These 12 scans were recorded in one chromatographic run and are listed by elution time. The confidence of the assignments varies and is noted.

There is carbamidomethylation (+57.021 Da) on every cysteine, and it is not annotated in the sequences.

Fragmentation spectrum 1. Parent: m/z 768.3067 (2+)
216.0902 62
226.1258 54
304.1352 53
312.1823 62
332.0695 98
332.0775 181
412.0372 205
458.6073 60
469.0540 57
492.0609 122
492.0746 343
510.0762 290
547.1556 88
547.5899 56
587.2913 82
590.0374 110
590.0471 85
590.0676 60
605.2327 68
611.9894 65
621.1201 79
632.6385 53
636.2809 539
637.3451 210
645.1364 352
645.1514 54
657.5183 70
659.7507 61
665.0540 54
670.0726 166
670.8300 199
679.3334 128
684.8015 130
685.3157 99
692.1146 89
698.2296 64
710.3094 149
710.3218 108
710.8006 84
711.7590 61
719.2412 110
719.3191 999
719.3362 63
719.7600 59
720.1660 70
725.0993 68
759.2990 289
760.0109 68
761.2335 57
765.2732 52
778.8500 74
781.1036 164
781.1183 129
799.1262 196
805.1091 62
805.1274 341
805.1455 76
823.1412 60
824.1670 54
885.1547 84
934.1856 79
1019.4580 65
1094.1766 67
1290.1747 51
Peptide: S(+79.97)PHDSKS(+79.97)PLDHR [likely, 80%]; or S(+79.97)PHDS(+79.97)KSPLDHR [long shot, 10%]
Fragment matches for the leading candidate: 304.1352 (b3-H3PO4) | 312.1823 (y2) | 587.2913 (y10-H3PO4²⁺) | 636.2809 (y10²⁺) | 637.3451 (y5) | 684.8015 (y11²⁺) | 719.3191 (precursor-H3PO4²⁺) | 759.2990 (precursor-H2O²⁺) | 1019.4580 (y8)

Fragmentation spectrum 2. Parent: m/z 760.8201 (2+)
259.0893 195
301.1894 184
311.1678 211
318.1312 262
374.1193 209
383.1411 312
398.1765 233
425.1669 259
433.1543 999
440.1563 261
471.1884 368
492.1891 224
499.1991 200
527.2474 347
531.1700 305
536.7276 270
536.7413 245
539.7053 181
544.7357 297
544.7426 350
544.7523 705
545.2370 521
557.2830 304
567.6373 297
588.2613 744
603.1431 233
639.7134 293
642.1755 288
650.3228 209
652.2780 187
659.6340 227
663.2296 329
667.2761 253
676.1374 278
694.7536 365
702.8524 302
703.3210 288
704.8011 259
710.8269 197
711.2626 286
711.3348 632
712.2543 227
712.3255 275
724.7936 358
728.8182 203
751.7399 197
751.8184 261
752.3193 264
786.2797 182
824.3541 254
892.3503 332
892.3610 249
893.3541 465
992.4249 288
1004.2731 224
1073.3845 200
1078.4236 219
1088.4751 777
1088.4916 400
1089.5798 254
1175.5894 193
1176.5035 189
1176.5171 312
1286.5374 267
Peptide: SEESPVY(+79.97)SNSSVR [likely, 75%]; or SEESPVYS(+79.97)NSSVR [long shot, 10%]; or other [long shot, 15%]
Fragment matches for the leading candidate: 318.1312 (a3) | 433.1543 (b4) | 440.1563 (internal-PVY(+79.97)) | 544.7426 (y9²⁺) | 588.2613 (y10²⁺) | 751.8184 (precursor-H2O²⁺) | 752.3193 (precursor-H2O²⁺ M+1) | 892.3610 (y7) | 1073.3845 (b9) | 1088.4751 (y9) | 1286.5374 (y11-H2O)

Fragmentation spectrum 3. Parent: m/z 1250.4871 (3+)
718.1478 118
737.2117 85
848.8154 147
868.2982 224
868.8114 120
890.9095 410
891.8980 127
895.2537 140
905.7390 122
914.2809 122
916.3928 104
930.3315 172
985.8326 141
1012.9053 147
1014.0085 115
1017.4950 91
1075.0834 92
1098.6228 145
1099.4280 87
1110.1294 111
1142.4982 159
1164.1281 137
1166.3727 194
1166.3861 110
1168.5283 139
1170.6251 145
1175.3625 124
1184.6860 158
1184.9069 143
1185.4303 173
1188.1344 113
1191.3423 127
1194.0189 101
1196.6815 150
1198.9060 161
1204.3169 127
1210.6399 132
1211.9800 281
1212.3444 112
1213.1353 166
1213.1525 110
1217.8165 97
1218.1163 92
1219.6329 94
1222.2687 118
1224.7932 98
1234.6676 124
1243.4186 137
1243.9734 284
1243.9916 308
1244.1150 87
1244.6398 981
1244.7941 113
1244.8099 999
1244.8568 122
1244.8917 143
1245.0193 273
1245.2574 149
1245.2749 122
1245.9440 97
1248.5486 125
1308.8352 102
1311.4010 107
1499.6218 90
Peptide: unidentified

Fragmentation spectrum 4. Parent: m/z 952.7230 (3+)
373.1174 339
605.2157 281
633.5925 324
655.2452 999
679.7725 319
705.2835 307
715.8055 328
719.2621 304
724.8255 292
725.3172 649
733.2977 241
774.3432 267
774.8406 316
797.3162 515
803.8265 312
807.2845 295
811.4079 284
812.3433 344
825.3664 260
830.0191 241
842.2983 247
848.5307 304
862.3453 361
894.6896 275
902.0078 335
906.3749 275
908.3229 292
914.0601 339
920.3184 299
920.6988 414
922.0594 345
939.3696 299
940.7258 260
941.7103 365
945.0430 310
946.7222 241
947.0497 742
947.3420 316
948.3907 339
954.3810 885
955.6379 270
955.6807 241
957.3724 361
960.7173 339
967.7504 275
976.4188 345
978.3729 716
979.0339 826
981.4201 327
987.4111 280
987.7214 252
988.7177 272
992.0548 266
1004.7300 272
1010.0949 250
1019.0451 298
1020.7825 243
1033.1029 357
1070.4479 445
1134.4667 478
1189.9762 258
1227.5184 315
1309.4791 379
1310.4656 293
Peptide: ENM(+15.99)AQESSIQEQGVTSNTS(+79.97)DSESSSK [long shot, 25%]; or ENM(+15.99)AQESSIQEQGVTSNTSDS(+79.97)ESSSK [long shot, 10%]; or ENM(+15.99)AQESSIQEQGVTSNT(+79.97)SDSESSSK [long shot, 5%]; or ENM(+15.99)AQESSIQEQGVTS(+79.97)NTSDSESSSK [long shot, 5%]; or other [toss-up, 55%]
Fragment matches for the leading candidate: 373.1174 (b3-H2O) | 655.2452 (y12²⁺) | 719.2621 (b6) | 733.2977 (y14²⁺) | 797.3162 (y15²⁺) | 946.7222 (precursor-H2O³⁺) | 947.0497 (precursor-NH3³⁺) | 1134.4667 (b10) | 1309.4791 (y12)

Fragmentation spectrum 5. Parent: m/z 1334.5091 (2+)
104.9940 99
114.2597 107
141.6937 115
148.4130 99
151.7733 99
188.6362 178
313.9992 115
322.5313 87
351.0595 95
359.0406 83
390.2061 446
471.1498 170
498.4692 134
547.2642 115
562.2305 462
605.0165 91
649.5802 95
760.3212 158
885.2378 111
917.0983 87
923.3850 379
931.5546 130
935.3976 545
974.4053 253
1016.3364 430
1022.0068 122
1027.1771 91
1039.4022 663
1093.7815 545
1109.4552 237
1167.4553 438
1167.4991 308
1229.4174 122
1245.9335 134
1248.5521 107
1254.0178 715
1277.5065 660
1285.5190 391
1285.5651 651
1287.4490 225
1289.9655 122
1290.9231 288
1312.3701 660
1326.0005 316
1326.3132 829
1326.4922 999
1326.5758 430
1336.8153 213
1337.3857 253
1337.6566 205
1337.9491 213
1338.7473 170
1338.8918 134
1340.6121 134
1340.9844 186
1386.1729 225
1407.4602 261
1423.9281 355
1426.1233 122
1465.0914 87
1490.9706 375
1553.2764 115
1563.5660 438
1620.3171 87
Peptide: LSSNCSGVEGDVT(+79.97)DEDEGAEM(+15.99)SQR [toss-up, 40%]; or LSSNCS(+79.97)GVEGDVTDEDEGAEM(+15.99)SQR [long shot, 15%]; or other [toss-up, 45%]
Fragment matches for the leading candidate: 390.2061 (y3) | 562.2305 (b5) | 923.3850 (y8) | 974.4053 (b10-NH3) | 1167.4553 (y10) | 1285.5190 (precursor-H3PO4²⁺) | 1326.0005 (precursor-NH3²⁺)

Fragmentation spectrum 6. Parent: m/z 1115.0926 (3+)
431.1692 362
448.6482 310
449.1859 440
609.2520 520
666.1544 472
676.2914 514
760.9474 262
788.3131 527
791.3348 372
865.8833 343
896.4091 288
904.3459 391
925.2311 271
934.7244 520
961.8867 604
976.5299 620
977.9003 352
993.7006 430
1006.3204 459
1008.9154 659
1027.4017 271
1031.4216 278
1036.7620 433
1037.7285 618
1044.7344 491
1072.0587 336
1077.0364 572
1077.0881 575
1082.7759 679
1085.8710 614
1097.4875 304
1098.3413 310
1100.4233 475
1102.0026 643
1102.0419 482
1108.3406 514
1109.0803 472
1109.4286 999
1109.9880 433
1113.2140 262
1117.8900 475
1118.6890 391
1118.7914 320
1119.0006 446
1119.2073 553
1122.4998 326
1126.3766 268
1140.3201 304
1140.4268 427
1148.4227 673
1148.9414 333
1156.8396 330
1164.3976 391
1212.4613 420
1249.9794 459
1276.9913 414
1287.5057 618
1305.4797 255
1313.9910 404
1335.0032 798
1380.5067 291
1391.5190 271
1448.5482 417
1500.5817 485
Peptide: GGTMTDLDEQEDESMETTGKDEDENS(+79.97)TGNK [long shot, 30%]; or GGTMTDLDEQEDESMETTGKDEDENST(+79.97)GNK [long shot, 10%]; or GGTMTDLDEQEDESMET(+79.97)TGKDEDENSTGNK [long shot, 5%]; or GGTMTDLDEQEDESMETT(+79.97)GKDEDENSTGNK [long shot, 5%]; or other [toss-up, 50%]
Fragment matches for the leading candidate: 676.2914 (b7) | 788.3131 (y14²⁺) | 791.3348 (b8) | 961.8867 (y17²⁺) | 1077.0881 (y28³⁺) | 1109.0803 (precursor-H2O³⁺) | 1109.4286 (precursor-NH3³⁺) | 1148.4227 (y20²⁺) | 1212.4613 (y21²⁺) | 1276.9913 (y22²⁺) | 1313.9910 (b24-NH3²⁺) | 1448.5482 (y25²⁺)

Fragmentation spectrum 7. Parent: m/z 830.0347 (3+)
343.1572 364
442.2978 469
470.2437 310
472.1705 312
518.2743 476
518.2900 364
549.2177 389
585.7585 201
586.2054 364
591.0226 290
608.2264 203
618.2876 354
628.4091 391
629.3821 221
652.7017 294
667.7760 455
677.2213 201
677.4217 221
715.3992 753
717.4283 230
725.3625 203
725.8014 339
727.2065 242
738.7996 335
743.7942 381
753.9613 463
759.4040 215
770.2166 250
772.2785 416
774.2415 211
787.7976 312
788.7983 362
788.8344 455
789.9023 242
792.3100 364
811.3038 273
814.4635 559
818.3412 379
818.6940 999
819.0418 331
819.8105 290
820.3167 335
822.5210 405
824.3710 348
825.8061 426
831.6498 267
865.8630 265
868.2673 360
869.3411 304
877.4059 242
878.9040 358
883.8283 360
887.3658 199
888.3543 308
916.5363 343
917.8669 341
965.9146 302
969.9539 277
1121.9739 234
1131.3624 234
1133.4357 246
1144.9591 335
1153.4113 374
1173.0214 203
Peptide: EEETKTS(+79.97)NGDLSDSTVSADPVVK [long shot, 35%]; or EEET(+79.97)KTSNGDLSDSTVSADPVVK [long shot, 30%]; or EEETKT(+79.97)SNGDLSDSTVSADPVVK [long shot, 20%]; or other [long shot, 15%]
Fragment matches for the leading candidate: 442.2978 (y4) | 586.2054 (b10²⁺) | 715.3992 (y7) | 743.7942 (b13²⁺) | 788.8344 (b15-H3PO4²⁺) | 814.4635 (y8) | 824.3710 (precursor-NH3³⁺) | 887.3658 (b16²⁺) | 1121.9739 (b21²⁺) | 1153.4113 (b10-H2O)

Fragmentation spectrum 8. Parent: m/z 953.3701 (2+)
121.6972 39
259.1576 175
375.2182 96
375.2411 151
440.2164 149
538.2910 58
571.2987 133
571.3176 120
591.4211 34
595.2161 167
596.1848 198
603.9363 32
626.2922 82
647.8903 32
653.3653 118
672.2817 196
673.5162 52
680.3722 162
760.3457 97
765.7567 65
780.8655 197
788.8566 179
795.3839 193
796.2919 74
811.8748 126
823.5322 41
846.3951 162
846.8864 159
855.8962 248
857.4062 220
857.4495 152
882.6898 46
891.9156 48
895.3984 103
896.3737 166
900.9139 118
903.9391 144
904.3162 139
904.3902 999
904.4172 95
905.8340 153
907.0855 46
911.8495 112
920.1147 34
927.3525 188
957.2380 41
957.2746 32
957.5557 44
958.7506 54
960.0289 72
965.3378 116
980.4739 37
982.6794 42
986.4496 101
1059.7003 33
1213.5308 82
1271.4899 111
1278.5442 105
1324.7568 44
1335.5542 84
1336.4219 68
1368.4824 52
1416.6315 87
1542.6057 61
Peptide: T(+79.97)RTSS(+79.97)EASMDAAYLDK [toss-up, 45%]; or TRTS(+79.97)S(+79.97)EASMDAAYLDK [long shot, 15%]; or T(+79.97)RTS(+79.97)SEASMDAAYLDK [long shot, 10%]; or TRT(+79.97)SS(+79.97)EASMDAAYLDK [long shot, 10%]; or other [long shot, 20%]
Fragment matches for the leading candidate: 375.2182 (y3) | 538.2910 (y4) | 595.2161 (b5-H3PO4) | 680.3722 (y6) | 795.3839 (y7) | 904.3902 (precursor-H3PO4²⁺) | 1213.5308 (y11)

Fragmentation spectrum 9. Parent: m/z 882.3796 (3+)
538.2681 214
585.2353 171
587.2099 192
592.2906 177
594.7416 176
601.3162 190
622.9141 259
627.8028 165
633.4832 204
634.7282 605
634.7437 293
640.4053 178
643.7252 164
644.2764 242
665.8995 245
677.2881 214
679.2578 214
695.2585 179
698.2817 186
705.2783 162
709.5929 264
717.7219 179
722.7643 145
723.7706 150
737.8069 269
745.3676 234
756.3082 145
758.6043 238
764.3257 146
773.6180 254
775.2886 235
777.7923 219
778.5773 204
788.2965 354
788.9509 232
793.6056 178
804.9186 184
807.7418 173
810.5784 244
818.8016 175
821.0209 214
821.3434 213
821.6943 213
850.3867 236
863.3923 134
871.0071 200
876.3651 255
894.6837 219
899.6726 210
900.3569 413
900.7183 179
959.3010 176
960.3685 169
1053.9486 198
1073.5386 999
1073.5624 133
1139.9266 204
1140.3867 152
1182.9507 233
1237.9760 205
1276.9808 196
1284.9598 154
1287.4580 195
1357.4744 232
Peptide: (+42.01)-AAPEEHDS(+79.97)PTEASQPIVEEEETK [very likely, 90%]
Fragment matches: 592.2906 (y10-H2O²⁺) | 594.7416 (b11-H3PO4²⁺) | 634.7282 (b11-H2O²⁺) | 643.7252 (b11²⁺) | 677.2881 (b6) | 679.2578 (b12²⁺) | 722.7643 (b13²⁺) | 737.8069 (b14-H3PO4²⁺) | 764.3257 (y6) | 777.7923 (b14-H2O²⁺) | 863.3923 (y7) | 876.3651 (precursor-H2O³⁺) | 959.3010 (b8) | 1073.5386 (y9) | 1357.4744 (b12)

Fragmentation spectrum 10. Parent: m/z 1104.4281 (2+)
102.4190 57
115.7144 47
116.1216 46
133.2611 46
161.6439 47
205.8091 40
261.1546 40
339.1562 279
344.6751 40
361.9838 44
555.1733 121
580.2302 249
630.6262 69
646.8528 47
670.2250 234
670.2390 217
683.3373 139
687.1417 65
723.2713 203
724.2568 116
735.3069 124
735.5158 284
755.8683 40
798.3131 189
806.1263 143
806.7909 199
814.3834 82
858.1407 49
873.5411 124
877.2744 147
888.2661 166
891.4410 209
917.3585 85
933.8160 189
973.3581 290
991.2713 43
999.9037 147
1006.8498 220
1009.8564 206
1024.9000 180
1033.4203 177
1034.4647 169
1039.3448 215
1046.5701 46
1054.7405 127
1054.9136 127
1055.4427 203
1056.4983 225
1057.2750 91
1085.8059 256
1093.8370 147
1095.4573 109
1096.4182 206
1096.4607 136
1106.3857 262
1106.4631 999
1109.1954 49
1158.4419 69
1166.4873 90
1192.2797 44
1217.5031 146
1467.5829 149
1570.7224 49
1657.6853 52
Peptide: (-17.03)-QDDSPSGASYGQDY(+79.97)DLSPSR [likely, 80%]; or (-17.03)-QDDSPSGASYGQDYDLS(+79.97)PSR [long shot, 5%]; or other [long shot, 15%]
Fragment matches for the leading candidate: 670.2250 (b7) | 723.2713 (b8-H2O) | 798.3131 (y14²⁺) | 917.3585 (y7) | 973.3581 (b10-H2O) | 1055.4427 (precursor-H3PO4²⁺) | 1158.4419 (b12-H2O) | 1217.5031 (y10) | 1467.5829 (y12)

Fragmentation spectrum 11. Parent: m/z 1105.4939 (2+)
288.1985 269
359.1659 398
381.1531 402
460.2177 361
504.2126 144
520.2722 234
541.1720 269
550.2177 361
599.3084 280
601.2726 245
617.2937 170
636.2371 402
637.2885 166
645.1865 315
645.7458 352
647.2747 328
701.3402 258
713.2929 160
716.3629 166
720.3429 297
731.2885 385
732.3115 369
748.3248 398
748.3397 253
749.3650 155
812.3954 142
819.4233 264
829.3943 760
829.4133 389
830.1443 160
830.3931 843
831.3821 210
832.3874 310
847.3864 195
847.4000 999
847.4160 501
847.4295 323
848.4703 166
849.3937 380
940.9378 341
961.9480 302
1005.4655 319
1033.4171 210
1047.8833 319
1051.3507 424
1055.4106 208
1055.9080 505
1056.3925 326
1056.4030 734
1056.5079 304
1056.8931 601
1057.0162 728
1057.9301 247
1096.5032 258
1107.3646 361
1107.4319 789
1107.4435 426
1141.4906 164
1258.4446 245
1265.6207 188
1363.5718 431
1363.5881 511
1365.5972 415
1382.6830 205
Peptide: NSSQSLMVPQSGSPEPES(+79.97)IR [toss-up, 45%]; or NSSQSLMVPQSGS(+79.97)PEPESIR [toss-up, 40%]; or other [long shot, 15%]
Fragment matches for the leading candidate: 288.1985 (y2) | 504.2126 (b5) | 617.2937 (b6) | 731.2885 (b7-NH3) | 748.3248 (b7) | 829.3943 (b8-H2O) | 847.4000 (b8) | 1033.4171 (y9-H2O) | 1056.5079 (precursor-H3PO4²⁺) | 1057.0162 (precursor-H3PO4²⁺ M+1) | 1096.5032 (precursor-H2O²⁺) | 1265.6207 (y12-H3PO4) | 1363.5881 (y12)

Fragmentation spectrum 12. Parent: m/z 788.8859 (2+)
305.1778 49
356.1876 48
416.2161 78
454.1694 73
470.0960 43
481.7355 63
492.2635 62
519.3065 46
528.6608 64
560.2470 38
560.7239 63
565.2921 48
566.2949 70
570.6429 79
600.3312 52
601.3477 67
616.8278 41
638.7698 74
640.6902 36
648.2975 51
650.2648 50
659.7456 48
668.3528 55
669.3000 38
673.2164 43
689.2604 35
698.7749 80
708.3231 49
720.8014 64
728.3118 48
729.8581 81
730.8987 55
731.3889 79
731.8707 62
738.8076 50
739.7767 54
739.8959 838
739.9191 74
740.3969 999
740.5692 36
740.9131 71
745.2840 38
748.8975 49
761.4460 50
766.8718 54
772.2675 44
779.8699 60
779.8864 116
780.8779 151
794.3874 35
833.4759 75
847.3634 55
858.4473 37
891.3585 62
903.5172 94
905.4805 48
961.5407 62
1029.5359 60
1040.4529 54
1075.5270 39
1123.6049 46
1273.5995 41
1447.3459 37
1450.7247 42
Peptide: KTGS(+79.97)YGALAEITASK [likely, 65%]; or KT(+79.97)GSYGALAEITASK [long shot, 20%]
Fragment matches for the leading candidate: 305.1778 (y3) | 356.1876 (b4-H3PO4) | 416.2161 (b9-H3PO4²⁺) | 454.1694 (b4) | 519.3065 (y5) | 739.8959 (precursor-H3PO4²⁺) | 740.3969 (precursor-H3PO4²⁺ M+1) | 745.2840 (b7) | 779.8864 (precursor-H2O²⁺) | 903.5172 (y9) | 1040.4529 (b10-H2O) | 1123.6049 (y11)

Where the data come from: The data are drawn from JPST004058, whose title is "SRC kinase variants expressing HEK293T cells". Sample organism: Homo sapiens. Recorded for this sample: strain: HEK293T; material: cell lysate; extract: TiO2 phosphopeptide enrichment. The protein sample was treated with trypsin for digestion.